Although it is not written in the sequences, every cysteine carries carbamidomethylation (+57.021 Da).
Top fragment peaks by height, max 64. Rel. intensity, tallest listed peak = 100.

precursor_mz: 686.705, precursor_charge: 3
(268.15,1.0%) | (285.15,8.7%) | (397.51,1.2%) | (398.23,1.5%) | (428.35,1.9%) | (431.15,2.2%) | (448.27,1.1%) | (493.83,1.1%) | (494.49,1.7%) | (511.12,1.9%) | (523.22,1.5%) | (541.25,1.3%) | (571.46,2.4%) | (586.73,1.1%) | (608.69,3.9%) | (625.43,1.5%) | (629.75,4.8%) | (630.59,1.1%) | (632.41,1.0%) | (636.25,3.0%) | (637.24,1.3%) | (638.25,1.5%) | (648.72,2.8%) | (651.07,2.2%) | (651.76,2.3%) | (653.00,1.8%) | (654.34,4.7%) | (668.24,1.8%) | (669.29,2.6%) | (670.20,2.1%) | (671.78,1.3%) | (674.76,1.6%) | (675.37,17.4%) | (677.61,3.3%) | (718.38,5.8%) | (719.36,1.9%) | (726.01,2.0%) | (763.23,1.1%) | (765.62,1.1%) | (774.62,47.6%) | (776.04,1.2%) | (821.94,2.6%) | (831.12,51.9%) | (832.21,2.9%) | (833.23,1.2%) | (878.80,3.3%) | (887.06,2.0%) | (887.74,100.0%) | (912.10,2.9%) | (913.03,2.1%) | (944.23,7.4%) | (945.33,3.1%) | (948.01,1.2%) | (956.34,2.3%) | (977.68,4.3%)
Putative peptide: NGLLLPHTTTDQELQHLK
Conf.: near certain, 99%
Chemical formula: C90H148N26O29; Monoisotopic mass: 2057.0906 Da; Share of listed intensity explained: 64%; Bond coverage: 5 of 17; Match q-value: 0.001
Interpreted peaks:
(268.15,1.0%) ? | (285.15,8.7%) b3 | (397.51,1.2%) ? | (398.23,1.5%) ? | (428.35,1.9%) ? | (431.15,2.2%) ? | (448.27,1.1%) ? | (493.83,1.1%) ? | (494.49,1.7%) ? | (511.12,1.9%) ? | (523.22,1.5%) ? | (541.25,1.3%) ? | (571.46,2.4%) ? | (586.73,1.1%) ? | (608.69,3.9%) ? | (625.43,1.5%) ? | (629.75,4.8%) ? | (630.59,1.1%) ? | (632.41,1.0%) ? | (636.25,3.0%) ? | (637.24,1.3%) ? | (638.25,1.5%) ? | (648.72,2.8%) ? | (651.07,2.2%) ? | (651.76,2.3%) ? | (653.00,1.8%) ? | (654.34,4.7%) ? | (668.24,1.8%) ? | (669.29,2.6%) ? | (670.20,2.1%) ? | (671.78,1.3%) ? | (674.76,1.6%) ? | (675.37,17.4%) ? | (677.61,3.3%) ? | (718.38,5.8%) ? | (719.36,1.9%) ? | (726.01,2.0%) y12^2 | (763.23,1.1%) ? | (765.62,1.1%) ? | (774.62,47.6%) y13^2 | (776.04,1.2%) ? | (821.94,2.6%) ? | (831.12,51.9%) y14^2 | (832.21,2.9%) ? | (833.23,1.2%) ? | (878.80,3.3%) ? | (887.06,2.0%) ? | (887.74,100.0%) y15^2 | (912.10,2.9%) ? | (913.03,2.1%) ? | (944.23,7.4%) y16^2 | (945.33,3.1%) ? | (948.01,1.2%) ? | (956.34,2.3%) ? | (977.68,4.3%) ?

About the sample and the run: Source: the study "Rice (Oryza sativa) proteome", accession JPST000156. Material from Oryza sativa was analysed. Tryptic digests of cultured rice cell proteins, optionally fractionated by SCX or IEF; nanoLC-MS/MS on an LTQ Orbitrap hybrid ion trap-orbitrap. The enzyme used for digestion was trypsin. Mass spectrometer: LTQ Orbitrap. MS2 resolution: low (0.5 m/z tolerance).